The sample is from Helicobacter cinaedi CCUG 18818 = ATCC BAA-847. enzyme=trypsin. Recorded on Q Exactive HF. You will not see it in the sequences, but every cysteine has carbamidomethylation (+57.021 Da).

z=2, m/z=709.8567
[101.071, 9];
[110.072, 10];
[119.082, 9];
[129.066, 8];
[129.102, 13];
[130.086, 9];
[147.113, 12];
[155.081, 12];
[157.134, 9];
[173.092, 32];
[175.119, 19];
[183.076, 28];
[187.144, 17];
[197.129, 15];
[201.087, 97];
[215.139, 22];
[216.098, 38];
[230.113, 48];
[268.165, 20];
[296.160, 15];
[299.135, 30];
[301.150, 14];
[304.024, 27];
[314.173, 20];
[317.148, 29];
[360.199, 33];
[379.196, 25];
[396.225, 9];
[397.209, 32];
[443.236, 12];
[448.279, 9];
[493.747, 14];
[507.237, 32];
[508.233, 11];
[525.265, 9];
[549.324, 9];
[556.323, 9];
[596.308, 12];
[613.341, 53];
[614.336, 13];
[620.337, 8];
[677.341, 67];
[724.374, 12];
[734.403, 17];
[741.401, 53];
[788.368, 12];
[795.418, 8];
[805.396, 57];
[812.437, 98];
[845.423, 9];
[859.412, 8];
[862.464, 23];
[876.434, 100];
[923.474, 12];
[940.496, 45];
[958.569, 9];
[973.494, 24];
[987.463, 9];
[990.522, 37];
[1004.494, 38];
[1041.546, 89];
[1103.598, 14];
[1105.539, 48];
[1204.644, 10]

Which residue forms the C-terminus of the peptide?
Residue: arginine (R).

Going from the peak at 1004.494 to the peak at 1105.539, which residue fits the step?
Peak-to-peak difference 101.045; matches threonine (T), residue mass 101.048.

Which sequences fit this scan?
#1 EAITQAQGIM(ox)GQR (confidence 99%)

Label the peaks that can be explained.
175.119: y1, 360.199: y3, 507.237: y4, 677.341: y6, 805.396: y7, 876.434: y8, 1004.494: y9, 1105.539: y10, 201.087: b2, 314.173: b3, 443.236: y4-CH4SO, 556.323: y5-CH4SO, 613.341: y6-CH4SO, 741.401: y7-CH4SO, 788.368: y7-NH3, 812.437: y8-CH4SO, 859.412: y8-NH3, 940.496: y9-CH4SO, 987.463: y9-NH3, 1041.546: y10-CH4SO, 183.076: b2-H2O, 296.160: b3-H2O, 397.209: b4-H2O, 525.265: b5-H2O, 596.308: b6-H2O, 173.092: a2, 187.144: internal IT-CO, 197.129: internal IT-H2O, 215.139: internal IT, 230.113: internal TQ, 301.150: internal TQA, 101.071: Imm-Q
Likely interfering peptide: TNTIQQNATSTLK (2+), giving 147.113: y1, 216.098: b2, 317.148: b3, 448.279: y4, 549.324: y5, 734.403: y7, 862.464: y8, 990.522: y9, 1103.598: y10